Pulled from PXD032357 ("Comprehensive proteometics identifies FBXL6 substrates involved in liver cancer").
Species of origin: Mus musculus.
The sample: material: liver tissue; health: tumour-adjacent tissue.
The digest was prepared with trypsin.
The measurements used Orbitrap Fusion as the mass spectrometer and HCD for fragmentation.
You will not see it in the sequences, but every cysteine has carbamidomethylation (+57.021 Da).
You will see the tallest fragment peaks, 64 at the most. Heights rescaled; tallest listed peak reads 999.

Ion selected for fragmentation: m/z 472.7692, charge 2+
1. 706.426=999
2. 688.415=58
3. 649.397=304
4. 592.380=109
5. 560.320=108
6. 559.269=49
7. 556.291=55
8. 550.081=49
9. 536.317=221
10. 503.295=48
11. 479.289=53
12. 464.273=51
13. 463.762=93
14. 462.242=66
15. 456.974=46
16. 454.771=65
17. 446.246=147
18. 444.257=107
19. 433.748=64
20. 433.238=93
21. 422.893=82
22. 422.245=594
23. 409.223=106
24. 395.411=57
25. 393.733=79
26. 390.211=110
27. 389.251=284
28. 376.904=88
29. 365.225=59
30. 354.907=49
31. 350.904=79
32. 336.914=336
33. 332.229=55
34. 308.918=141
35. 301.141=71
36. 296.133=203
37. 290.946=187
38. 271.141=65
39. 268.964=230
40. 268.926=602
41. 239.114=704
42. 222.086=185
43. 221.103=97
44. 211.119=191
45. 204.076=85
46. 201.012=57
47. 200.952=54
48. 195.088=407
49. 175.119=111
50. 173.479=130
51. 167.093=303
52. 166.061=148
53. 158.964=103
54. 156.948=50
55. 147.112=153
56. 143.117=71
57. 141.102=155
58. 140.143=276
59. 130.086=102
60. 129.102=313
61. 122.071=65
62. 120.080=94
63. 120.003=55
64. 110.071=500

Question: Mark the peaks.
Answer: 110.071 = imm(H), 120.080 = imm(F), 129.102 = y1-H2O, 130.086 = y1-NH3, 147.112 = y1, 167.093 = internal HG-CO, 195.088 = internal HG, 211.119 = a2, 221.103 = b2-H2O, 239.114 = b2, 296.133 = b3, 389.251 = y2, 390.211 = internal FK[+114.0429], 409.223 = b4, 422.245 = y6²⁺, 463.762 = precursor-H2O²⁺, 503.295 = internal LFK[+114.0429], 536.317 = y3, 556.291 = b5, 560.320 = internal GLFK[+114.0429], 649.397 = y4, 706.426 = y5

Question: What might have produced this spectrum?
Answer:
* THGLFK[+114.0429]K, probability 99%

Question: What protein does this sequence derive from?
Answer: Cytochrome P450 3A16 (Cyp3a16, Q64481), residues 29 to 35; the same sequence is also encoded elsewhere (other genes: 2).

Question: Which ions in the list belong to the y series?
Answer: y1, y2, y3, y4, y5 and y6.

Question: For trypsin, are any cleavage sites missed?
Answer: There are none.

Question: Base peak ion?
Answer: That peak, m/z 706.426, is y5: the last 5 residues (GLFKK), charge 1+.